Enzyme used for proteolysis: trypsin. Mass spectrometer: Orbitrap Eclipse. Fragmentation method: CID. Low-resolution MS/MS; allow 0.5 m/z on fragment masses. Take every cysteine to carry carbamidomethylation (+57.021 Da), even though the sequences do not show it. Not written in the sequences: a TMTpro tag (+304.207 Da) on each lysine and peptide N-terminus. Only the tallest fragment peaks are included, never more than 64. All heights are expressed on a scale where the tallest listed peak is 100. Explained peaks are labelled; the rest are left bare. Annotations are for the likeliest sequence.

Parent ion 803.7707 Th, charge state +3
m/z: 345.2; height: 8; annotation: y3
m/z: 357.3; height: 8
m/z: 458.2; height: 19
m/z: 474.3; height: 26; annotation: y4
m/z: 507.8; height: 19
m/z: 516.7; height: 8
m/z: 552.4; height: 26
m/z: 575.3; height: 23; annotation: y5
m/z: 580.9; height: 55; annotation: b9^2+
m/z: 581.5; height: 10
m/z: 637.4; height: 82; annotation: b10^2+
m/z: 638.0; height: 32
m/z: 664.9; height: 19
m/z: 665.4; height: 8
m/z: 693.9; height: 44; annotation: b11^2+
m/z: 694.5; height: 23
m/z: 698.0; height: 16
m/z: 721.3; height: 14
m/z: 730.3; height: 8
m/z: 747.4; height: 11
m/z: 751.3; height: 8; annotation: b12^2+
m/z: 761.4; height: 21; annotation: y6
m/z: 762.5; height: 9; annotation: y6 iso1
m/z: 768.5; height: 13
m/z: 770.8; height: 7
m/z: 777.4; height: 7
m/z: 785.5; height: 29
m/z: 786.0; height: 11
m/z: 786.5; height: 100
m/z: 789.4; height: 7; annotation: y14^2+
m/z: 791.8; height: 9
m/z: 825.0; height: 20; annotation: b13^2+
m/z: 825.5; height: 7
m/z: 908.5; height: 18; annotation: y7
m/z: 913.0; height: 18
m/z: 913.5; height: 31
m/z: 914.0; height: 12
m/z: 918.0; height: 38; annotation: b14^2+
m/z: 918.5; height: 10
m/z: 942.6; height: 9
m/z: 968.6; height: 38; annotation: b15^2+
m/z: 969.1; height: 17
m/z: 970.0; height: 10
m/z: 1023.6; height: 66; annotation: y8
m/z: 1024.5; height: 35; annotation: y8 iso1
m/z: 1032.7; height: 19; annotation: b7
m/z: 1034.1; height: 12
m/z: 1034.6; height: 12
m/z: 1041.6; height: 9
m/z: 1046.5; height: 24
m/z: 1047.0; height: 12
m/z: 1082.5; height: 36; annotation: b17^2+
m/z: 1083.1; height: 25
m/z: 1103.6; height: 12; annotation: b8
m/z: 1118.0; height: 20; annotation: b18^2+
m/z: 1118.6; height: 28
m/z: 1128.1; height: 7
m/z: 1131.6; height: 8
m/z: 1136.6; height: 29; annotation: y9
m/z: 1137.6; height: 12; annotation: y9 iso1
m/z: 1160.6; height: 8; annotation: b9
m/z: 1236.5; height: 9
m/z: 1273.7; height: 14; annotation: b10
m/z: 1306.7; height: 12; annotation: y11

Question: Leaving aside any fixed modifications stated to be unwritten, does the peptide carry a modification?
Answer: No, there is none to report.

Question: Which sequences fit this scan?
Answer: LVEGETVAGILDFWTEVAR
P(correct): 99%

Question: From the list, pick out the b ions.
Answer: b7, b8, b9, b10, b11, b12, b13, b14, b15, b17 and b18.

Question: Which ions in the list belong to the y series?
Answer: y3, y4, y5, y6, y7, y8, y9, y11 and y14.